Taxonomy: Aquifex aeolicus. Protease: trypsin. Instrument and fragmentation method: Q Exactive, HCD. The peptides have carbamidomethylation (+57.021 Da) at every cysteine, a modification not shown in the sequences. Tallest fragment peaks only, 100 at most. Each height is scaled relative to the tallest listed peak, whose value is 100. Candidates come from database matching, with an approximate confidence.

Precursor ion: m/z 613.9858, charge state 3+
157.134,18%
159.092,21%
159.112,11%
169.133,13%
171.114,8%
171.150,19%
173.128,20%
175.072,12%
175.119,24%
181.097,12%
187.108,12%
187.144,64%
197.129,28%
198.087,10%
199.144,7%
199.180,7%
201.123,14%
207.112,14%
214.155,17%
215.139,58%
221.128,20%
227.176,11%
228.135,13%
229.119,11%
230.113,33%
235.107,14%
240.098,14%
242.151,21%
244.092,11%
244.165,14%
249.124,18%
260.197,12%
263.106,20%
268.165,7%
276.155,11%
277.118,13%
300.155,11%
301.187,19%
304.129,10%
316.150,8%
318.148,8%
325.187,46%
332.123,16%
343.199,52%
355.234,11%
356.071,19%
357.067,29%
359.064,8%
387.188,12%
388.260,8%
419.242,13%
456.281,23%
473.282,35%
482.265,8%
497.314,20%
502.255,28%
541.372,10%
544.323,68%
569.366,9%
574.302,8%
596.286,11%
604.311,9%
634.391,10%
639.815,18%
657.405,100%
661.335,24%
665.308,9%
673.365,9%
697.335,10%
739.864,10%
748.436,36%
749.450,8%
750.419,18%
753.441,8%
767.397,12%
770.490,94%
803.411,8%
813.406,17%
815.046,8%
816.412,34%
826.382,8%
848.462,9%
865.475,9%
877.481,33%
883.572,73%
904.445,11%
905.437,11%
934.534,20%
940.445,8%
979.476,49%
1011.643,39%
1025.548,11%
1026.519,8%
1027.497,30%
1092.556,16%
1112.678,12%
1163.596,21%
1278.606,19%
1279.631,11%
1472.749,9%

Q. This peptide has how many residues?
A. The peptide has 16 residues.

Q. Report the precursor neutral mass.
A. 1838.936 Da, the result of (m/z minus 1.00728) times 3.

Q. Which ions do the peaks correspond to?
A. 276.155: y2 | 502.255: y4 | 816.412: y7 | 979.476: y8 | 1092.556: y9 | 1163.596: y10 | 1278.606: y11 | 639.815: y11(2+) | 739.864: y13(2+) | 813.406: y14(2+) | 215.139: b2 | 387.188: y3-H2O | 197.129: b2-H2O | 661.335: b12-NH3(2+) | 187.144: a2 | 300.155: internal-IN(deam)A | 316.150: internal-SIN(deam)

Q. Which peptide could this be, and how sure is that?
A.
1) ITFSIN(deam)ALYGEKPEEK 99%

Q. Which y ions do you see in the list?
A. y2, y4, y7, y8, y9, y10, y11, y13 and y14.

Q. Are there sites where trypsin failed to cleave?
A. It has none.

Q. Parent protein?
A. Small ribosomal subunit protein bS1 (rpsA, O67462), residues 493 to 508.

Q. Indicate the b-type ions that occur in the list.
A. b2.